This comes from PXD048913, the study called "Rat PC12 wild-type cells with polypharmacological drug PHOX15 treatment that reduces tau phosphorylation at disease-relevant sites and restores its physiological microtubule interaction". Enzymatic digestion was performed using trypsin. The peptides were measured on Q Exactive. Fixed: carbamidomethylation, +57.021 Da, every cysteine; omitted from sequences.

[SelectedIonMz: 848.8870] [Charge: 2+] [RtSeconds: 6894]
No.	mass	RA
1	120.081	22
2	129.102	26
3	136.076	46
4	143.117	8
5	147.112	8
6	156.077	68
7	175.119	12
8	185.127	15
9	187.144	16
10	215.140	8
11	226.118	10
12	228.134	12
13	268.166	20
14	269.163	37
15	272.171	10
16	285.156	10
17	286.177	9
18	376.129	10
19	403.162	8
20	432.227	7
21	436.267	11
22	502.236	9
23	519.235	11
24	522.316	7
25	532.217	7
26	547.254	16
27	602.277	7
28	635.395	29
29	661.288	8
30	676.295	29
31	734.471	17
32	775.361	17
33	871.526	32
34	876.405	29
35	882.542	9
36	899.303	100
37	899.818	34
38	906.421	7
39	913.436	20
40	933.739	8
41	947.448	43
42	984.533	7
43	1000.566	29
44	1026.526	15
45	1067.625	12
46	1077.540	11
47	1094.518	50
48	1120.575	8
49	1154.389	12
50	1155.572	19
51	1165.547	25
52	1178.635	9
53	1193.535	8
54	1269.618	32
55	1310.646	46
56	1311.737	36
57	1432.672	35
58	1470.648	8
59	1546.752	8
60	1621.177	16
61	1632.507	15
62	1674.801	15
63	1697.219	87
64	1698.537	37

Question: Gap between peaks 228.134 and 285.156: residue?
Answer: The residue matching the gap of 57.022 is glycine (G), residue mass 57.021.

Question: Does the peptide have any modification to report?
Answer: No modifications to list.

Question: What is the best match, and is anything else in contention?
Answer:
  AGVGSCAFATVEDYLH	secure, 99%

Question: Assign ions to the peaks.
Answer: 120.081 immonium F, 136.076 immonium Y, 156.077 y1+, 228.134 b3+, 269.163 y2+, 285.156 b4+, 376.129 int GSCA, 432.227 y3+, 532.217 b6+, 547.254 y4+, 676.295 y5+, 775.361 y6+, 876.405 y7+, 947.448 y8+, 1094.518 y9+, 1165.547 y10+
Apparently also in the isolation window: RLQEQEELENYIEHVLLHRP, charge 3, m/z 849.11; its peaks: 272.171 y2+, 522.316 y4+, 635.395 y5+, 734.471 y6+, 871.526 y7+, 913.436 b7+, 1000.566 y8+, 1026.526 b8+, 1155.572 b9+, 1432.672 b11+, 1674.801 b13+